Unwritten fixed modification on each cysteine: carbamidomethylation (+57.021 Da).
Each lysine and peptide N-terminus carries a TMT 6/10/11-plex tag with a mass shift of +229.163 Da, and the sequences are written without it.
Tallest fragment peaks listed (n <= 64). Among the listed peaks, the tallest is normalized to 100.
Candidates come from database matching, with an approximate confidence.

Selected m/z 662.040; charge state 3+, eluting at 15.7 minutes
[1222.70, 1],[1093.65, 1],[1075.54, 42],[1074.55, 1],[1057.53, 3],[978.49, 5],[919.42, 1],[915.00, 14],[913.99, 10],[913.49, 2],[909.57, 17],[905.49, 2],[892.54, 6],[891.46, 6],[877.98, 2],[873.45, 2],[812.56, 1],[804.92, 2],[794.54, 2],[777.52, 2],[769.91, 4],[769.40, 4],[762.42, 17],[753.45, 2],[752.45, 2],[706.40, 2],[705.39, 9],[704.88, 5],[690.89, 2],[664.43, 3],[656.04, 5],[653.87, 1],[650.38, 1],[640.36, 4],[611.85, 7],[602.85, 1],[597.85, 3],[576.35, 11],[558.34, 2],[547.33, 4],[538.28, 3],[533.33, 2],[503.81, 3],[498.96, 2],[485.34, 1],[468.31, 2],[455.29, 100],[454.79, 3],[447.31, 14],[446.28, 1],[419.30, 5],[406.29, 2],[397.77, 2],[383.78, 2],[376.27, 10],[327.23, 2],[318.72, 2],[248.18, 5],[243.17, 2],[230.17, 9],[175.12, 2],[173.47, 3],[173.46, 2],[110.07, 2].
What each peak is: 376.27 [y1 +K]; 447.31 [y2 +A]; 576.35 [y3 +E]; 705.39 [y4 +E]; 762.42 [y5 +G]; 891.46 [y6 +E]; 978.49 [y7 +S]; 1075.54 [y8 +P]; 538.28 [y8++]; 485.34 [b2 +VR]; 243.17 [b2++]; 794.54 [b5 +PVL]; 397.77 [b5++]; 909.57 [b6 +D]; 455.29 [b6++]; 503.81 [b7++ +P]; 1093.65 [b8 +S]; 547.33 [b8++]; 1222.70 [b9 +E]; 611.85 [b9++]; 640.36 [b10++ +G]; 704.88 [b11++ +E]; 769.40 [b12++ +E]; 804.92 [b13++ +A]; 558.34 [y3-H2O]; 873.45 [y6-H2O]; 1057.53 [y8-H2O]; 468.31 [b2-NH3]; 664.43 [b4-NH3]; 777.52 [b5-NH3]; 892.54 [b6-NH3]; 446.28 [b6-H2O++]; 602.85 [b9-H2O++]; 656.04 [prec-H2O+++]; 230.17 [intact tag]; 769.91 [b12++ M+1]
Top hit: VRPVLDPSEGEEAK
Match confidence: 99%
Close rivals: n/a
Theoretical neutral mass: 1983.1043 Da
Matched intensity: 79%
Backbone bonds with an ion: 10 of 13
Source protein: Kinesin-like protein (CTHT_0068430, G0SH24)

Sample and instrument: Organism of origin: Thermochaetoides thermophila. Sample conditions: strain: CGMCC 3.17990; material: mycelium; medium: CCM medium; time: 3 days growth; temperature: 30, 50 and 55 °C mixed in one TMT set; fraction: 8. Proteins were digested with trypsin. How were the spectra acquired? On Q Exactive Plus, using HCD.